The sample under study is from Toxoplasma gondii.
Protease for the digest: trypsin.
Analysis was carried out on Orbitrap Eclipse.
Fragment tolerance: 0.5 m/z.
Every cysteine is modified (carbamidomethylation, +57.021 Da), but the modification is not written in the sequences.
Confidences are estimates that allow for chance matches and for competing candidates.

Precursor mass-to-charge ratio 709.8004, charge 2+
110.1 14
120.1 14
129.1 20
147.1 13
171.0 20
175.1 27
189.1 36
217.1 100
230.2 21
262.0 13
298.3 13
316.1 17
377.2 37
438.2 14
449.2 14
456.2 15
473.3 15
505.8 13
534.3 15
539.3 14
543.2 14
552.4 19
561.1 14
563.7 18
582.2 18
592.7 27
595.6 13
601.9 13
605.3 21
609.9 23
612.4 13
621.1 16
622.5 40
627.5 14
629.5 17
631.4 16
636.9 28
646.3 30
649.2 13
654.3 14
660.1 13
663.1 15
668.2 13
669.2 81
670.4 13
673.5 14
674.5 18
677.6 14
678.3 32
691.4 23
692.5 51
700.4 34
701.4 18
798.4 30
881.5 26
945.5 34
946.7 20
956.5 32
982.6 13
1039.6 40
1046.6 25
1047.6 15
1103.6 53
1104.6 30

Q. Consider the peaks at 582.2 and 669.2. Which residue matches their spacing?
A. The gap equals 87.0 and corresponds to serine (S), which has a residue mass of 87.0.

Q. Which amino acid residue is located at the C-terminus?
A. K (lysine).

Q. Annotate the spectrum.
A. 120.1 = imm F, 189.1 = a2, 217.1 = b2, 298.3 = b3-H2O, 473.3 = y7²⁺, 552.4 = y9²⁺, 582.2 = y4, 601.9 = y10²⁺, 669.2 = y5, 670.4 = y5 isotope, 700.4 = precursor-H2O²⁺, 798.4 = y6, 945.5 = y7, 946.7 = y7 isotope, 1046.6 = y8, 1047.6 = y8 isotope, 1103.6 = y9, 1104.6 = y9 isotope

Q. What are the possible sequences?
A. SEVGTFESCQM[+15.9949]K
Confidence in the match: 0.99

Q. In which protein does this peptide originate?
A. Microneme protein MIC17C (MIC17C, S8EXK9), residues 301 to 312; it is shared, with other genes numbering 3.

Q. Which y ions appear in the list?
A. y4, y5, y6, y7, y8, y9 and y10.

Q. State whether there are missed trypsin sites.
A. It has none.

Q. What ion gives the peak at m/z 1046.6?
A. The signal at m/z 1046.6 corresponds to y8, namely the last 8 residues (TFESCQMK), charge 1+.